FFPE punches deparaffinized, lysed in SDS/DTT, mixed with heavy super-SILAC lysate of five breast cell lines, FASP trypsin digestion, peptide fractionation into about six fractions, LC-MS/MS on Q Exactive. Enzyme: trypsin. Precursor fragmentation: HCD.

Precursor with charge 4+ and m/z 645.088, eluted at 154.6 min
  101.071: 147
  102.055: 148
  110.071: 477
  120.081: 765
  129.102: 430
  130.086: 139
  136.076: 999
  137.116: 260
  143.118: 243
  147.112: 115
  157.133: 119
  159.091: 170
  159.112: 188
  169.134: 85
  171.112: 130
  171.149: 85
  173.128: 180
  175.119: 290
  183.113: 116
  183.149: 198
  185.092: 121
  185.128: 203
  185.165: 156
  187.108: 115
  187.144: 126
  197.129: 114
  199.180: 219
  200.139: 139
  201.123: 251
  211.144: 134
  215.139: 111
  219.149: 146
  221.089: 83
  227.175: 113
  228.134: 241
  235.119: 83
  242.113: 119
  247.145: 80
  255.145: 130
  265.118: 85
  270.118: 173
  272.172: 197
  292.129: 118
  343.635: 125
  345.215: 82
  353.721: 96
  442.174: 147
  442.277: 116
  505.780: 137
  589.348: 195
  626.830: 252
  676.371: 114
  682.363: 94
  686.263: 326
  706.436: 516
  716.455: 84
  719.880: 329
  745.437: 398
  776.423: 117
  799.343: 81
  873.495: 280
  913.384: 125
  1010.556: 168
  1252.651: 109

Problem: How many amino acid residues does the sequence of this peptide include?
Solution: Residues: 24.

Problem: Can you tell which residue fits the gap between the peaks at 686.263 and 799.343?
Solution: A gap of 113.080 fits leucine or isoleucine (L/I), residue mass 113.084.

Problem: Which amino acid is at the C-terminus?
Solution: Residue: arginine (R).

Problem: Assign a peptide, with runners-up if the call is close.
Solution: C(+57.02)PSPPM(+15.99)INLISVGGQHQGVFGLPR (99%)

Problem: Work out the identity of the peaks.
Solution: 175.12: y1 +R; 272.17: y2 +P; 442.28: y4 +GL; 589.35: y5 +F; 745.44: y7 +GV; 873.50: y8 +Q; 1010.56: y9 +H; 505.78: y9 2+; 1252.65: y12 +GGQ; 626.83: y12 2+; 676.37: y13 2+ +V; 719.88: y14 2+ +S; 776.42: y15 2+ +I; 442.17: b4; 686.26: b6 +PM(+15.99); 799.34: b7 +I; 913.38: b8 +N; 255.15: y2-NH3; 682.36: int. PPM(+15.99)INL; 101.07: imm Q; 110.07: imm H; 120.08: imm F